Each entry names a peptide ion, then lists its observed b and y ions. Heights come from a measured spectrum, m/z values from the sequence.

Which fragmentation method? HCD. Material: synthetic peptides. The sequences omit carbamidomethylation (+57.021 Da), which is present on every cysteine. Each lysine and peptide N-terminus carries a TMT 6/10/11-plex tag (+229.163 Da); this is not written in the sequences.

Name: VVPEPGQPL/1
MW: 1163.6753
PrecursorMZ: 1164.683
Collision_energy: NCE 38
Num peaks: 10
132.102 20 y1
229.155 160 y2
329.239 999 b1
428.307 769 b2
511.287 100 y5
525.360 30 b3
654.402 200 b4
737.383 20 y7
808.477 30 b6
936.535 30 b7

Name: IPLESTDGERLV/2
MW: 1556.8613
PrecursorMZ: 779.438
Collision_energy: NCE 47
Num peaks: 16
231.170 230 y2
343.254 999 b1
387.271 170 y3
440.307 40 b2
516.314 20 y4
553.391 90 b3
573.336 729 y5
682.434 60 b4
688.362 30 y6
769.466 30 b5
789.410 20 y7
876.442 80 y8
1005.485 20 y9
1118.569 30 y10
1171.604 10 b9
1215.622 120 y11

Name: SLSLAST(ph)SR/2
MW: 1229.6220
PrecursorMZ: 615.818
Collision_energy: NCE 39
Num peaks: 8
175.119 939 y1
262.151 929 y2
317.202 539 b1
430.286 300 b2
517.318 719 b3
630.402 799 b4
701.440 999 b5
788.472 140 b6

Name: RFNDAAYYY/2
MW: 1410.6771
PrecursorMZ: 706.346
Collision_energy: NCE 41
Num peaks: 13
182.081 110 y1
345.145 80 y2
381.708 999 b4++
386.271 90 b1
417.227 310 b5++
452.746 200 b6++
533.340 20 b2
534.277 40 b7++
647.383 70 b3
762.410 749 b4
833.447 350 b5
904.484 340 b6
1067.547 50 b7

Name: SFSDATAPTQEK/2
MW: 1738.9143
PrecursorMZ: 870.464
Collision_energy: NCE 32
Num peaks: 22
317.202 220 b1
376.276 370 y1
464.271 160 b2
505.318 170 y2
551.303 110 b3
633.377 110 y3
666.330 859 b4
734.425 50 y4
737.367 220 b5
831.477 999 y5
838.414 440 b6
902.514 290 y6
909.452 559 b7
1003.562 180 y7
1006.504 20 b8
1074.599 410 y8
1107.552 50 b9
1189.626 70 y9
1235.611 40 b10
1276.658 100 y10
1364.653 80 b11
1423.727 80 y11

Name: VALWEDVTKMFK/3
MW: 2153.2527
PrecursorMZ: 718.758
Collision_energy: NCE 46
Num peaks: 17
329.239 819 b1
376.276 450 y1
400.276 999 b2
506.325 40 y4++
513.360 509 b3
523.344 320 y2
556.849 50 y5++
606.383 120 y6++
654.385 290 y3
663.896 40 y7++
699.439 150 b4
828.482 100 b5
943.509 400 b6
1011.643 40 y4
1042.577 70 b7
1112.690 40 y5
1143.625 30 b8

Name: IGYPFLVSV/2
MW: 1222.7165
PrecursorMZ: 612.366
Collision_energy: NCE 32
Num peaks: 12
118.086 60 y1
205.118 400 y2
304.187 50 y3
343.254 40 b1
400.276 40 b2
563.339 500 b3
564.339 80 y5
660.392 20 b4
807.460 999 b5
920.544 739 b6
1019.613 160 b7
1106.645 10 b8

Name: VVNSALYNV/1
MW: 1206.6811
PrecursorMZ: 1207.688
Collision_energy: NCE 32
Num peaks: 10
232.129 20 y2
329.239 490 b1
395.193 20 y3
428.307 420 b2
542.350 370 b3
629.382 500 b4
700.419 999 b5
813.503 859 b6
976.567 370 b7
1090.609 160 b8

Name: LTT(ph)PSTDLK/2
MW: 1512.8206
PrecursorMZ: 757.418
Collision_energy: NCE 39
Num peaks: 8
343.254 769 b1
376.276 649 y1
444.302 290 b2
489.360 999 y2
604.387 140 y3
705.434 120 y4
792.466 110 y5
889.519 579 y6

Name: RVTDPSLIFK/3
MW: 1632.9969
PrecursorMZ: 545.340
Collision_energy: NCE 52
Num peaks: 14
193.639 480 b1++
243.174 30 b2++
293.697 190 b3++
351.211 999 b4++
376.276 500 y1
386.271 190 b1
399.737 50 b5++
443.253 40 b6++
485.340 20 b2
523.344 390 y2
586.387 70 b3
636.428 60 y3
701.414 300 b4
885.499 20 b6

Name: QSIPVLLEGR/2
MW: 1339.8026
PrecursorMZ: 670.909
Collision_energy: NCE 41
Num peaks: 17
175.119 779 y1
232.140 859 y2
358.229 589 b1
361.183 110 y3
445.261 999 b2
474.267 100 y4
558.345 979 b3
587.351 100 y5
655.398 100 b4
686.420 40 y6
754.466 569 b5
783.472 679 y7
867.550 240 b6
896.556 120 y8
980.634 40 b7
983.588 360 y9
1109.677 20 b8

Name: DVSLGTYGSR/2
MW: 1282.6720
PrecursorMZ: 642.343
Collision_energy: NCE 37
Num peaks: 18
175.119 430 y1
262.151 40 y2
319.172 70 y3
345.197 719 b1
444.266 270 b2
482.236 110 y4
531.298 440 b3
583.283 60 y5
640.305 240 y6
644.382 290 b4
701.403 490 b5
753.389 160 y7
802.451 519 b6
840.421 410 y8
939.489 999 y9
965.514 110 b7
1022.536 140 b8
1109.568 170 b9

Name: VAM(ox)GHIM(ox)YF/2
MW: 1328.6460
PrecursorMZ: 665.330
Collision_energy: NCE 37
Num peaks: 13
166.086 40 y1
329.150 130 y2
329.239 140 b1
371.199 999 b5++
400.276 180 b2
427.741 260 b6++
476.185 70 y3
501.259 240 b7++
547.311 160 b3
582.791 10 b8++
604.333 390 b4
741.392 410 b5
854.476 50 b6

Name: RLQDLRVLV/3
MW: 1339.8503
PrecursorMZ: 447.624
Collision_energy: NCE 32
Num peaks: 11
118.086 222 y1
193.639 111 b1++
231.170 148 y2
300.216 37 y5++
371.724 999 b4++
428.266 148 b5++
486.340 74 y4
499.355 111 b2
506.317 37 b6++
599.424 518 y5
714.451 148 y6